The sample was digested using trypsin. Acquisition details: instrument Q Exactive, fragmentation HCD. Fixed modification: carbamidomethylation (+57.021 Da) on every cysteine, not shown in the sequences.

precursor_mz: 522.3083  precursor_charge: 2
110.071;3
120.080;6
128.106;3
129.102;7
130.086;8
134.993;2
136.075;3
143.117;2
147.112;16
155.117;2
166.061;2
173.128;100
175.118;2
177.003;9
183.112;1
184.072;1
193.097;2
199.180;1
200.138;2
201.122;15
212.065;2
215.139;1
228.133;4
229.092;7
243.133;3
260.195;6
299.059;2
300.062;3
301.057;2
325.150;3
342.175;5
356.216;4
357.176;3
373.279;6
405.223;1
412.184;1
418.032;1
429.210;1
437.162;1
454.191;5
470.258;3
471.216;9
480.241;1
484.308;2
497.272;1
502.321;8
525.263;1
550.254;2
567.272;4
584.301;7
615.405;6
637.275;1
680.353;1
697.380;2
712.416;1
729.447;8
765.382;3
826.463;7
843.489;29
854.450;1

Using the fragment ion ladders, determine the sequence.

Precursor: m/z 522.3083; charge: 2+; neutral mass: 1042.602 Da.

With water plus a proton (19.018) as the starting point, the y ladder from the C-terminus reads:
y1 147.112: +128.094 = K
y2 260.195: +113.083 = L/I
y3 373.279: +113.084 = L/I
y4 502.321: +129.042 = E
y5 615.405: +113.084 = L/I
y6 729.447: +114.042 = N
y7 843.489: +114.042 = N
Last y ion to whole peptide (MH+): 200.12 = possibly L/I + S, or T + V

In the b series, reading runs from the N-terminus and begins at a proton (1.007):
b2 201.122: +200.115 = possibly L/I + S, or T + V
b4 429.210: +228.088 = possibly M + P, or N + N

Putting the steps together: (200.115 Da)NNLELLK. This is not a full sequence. Each L may be isoleucine.

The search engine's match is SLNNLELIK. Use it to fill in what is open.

The gap of 200.115 is SL, calculated 200.116.
Whole peptide: calculated 1042.602 Da, measured 1042.602.

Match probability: 99%
Labelled peaks: y1-H2O at 129.10, y1-NH3 at 130.09, y1 at 147.11, a2 at 173.13, b2-H2O at 183.11, LN-CO internal at 200.14, b2 at 201.12, LE-CO internal at 215.14, LN internal at 228.13, NN internal at 229.09, LE internal at 243.13, y2 at 260.20, LNN internal at 342.18, LEL internal at 356.22, NLE internal at 357.18, y3 at 373.28, b4-NH3 at 412.18, b4 at 429.21, NLEL internal at 470.26, NNLE internal at 471.22, y4-H2O at 484.31, y4 at 502.32, b5-NH3 at 525.26, y5 at 615.41, y6-NH3 at 712.42, y6 at 729.45, y7-NH3 at 826.46, y7 at 843.49